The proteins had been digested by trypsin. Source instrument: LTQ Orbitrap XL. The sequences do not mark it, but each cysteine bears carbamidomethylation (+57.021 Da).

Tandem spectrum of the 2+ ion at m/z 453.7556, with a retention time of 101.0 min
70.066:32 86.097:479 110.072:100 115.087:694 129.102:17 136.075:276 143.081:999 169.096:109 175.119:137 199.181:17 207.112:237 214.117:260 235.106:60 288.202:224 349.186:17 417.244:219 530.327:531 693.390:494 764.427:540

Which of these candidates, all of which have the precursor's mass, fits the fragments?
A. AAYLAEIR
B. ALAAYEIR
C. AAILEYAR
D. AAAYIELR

D. A count of matched b and y ions gives 5 for A, 3 for B, 3 for C and 8 for D.

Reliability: secure
Ion assignments:
86.097 → imm L/I
115.087 → a2
136.075 → imm Y
143.081 → b2
175.119 → y1
207.112 → internal AY-28
214.117 → b3
235.106 → internal AY
288.202 → y2
417.244 → y3
530.327 → y4
693.390 → y5
764.427 → y6